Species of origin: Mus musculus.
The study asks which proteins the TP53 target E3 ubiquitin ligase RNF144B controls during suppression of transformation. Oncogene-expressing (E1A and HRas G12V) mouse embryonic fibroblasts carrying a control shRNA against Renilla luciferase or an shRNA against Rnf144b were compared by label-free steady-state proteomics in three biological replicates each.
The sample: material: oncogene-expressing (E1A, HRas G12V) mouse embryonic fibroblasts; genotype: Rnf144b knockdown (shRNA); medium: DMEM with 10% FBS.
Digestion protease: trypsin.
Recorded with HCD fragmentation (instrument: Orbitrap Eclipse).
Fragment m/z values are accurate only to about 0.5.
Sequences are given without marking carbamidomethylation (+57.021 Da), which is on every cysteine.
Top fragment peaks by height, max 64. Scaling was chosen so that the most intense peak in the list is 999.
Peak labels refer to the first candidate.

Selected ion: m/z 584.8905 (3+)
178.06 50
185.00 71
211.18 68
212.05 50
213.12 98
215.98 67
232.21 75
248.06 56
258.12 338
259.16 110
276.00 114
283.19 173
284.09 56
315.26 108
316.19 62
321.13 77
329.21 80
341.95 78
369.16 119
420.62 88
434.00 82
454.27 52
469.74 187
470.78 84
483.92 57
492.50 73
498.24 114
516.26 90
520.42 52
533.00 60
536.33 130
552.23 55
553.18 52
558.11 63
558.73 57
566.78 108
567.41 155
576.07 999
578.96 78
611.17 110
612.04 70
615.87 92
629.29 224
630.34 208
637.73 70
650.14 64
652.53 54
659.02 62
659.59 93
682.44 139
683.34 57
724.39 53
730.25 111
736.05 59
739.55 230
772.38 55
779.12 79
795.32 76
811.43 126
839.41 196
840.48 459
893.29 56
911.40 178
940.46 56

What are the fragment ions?
| m/z | ion |
|---|---|
| 232.21 | y2 |
| 369.16 | y3 |
| 498.24 | y4 |
| 611.17 | y5 |
| 682.44 | y6 |
| 795.32 | y7 |
| 615.87 | y10++ |
| 659.59 | y11++ |
| 739.55 | y12++ |
| 276.00 | b2 |
| 536.33 | b8++ |
| 730.25 | y12-H2O++ |
| 258.12 | b2-H2O |
| 248.06 | a2 |
| 683.34 | y6 isotope |

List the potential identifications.
#1 DCCSDCCLALEHGR 0.99

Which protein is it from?
Mediator of RNA polymerase II transcription subunit 13 (Med13, Q5SWW4), residues 1226 to 1239.